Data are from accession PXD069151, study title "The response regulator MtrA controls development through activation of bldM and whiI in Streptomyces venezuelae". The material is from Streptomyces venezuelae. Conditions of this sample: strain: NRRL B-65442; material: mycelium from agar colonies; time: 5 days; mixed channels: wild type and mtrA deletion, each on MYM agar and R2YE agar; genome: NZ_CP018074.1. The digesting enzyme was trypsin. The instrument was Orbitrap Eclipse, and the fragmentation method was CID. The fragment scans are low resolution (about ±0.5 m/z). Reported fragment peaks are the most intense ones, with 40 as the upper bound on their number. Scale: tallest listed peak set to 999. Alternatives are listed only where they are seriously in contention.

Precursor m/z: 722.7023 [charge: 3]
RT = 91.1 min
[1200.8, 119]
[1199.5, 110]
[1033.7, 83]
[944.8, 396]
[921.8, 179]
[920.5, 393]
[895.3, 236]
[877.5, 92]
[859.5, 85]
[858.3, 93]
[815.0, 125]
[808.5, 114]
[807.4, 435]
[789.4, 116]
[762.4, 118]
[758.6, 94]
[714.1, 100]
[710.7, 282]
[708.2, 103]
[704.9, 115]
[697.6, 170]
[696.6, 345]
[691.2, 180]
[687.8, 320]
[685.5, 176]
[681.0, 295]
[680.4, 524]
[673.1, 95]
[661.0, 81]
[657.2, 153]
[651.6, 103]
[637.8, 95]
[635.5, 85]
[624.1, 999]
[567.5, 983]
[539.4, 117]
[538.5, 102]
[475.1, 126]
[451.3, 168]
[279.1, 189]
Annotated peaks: b(10)^2 (624.1), b(9)^2 (567.5), b(11)^2 (680.4), y(8) (807.4), b(17)^2 (944.8), y(9) (920.5), b(16)^2 (895.3), y(2) (279.1), y(8)-H2O (789.4), y(8)+i (808.5), b(6) (877.5), y(6) (635.5), y(10) (1033.7)
Putative IDs:
* [TMTpro]-AEASDVANAILDGADAVM[Oxidation]L	probable, 90%
Matched intensity: 53%
Bond coverage: 7 of 18
Source protein: Pyruvate kinase (pyk, A0A5P2CLX7)
Residues: 290-308
Taxon: Streptomyces venezuelae
Peptide ends: one end was not made by the enzyme
Residues the ladder does not order: A1-V6, A7-A9, D12-G13, A14-A16, M18-L19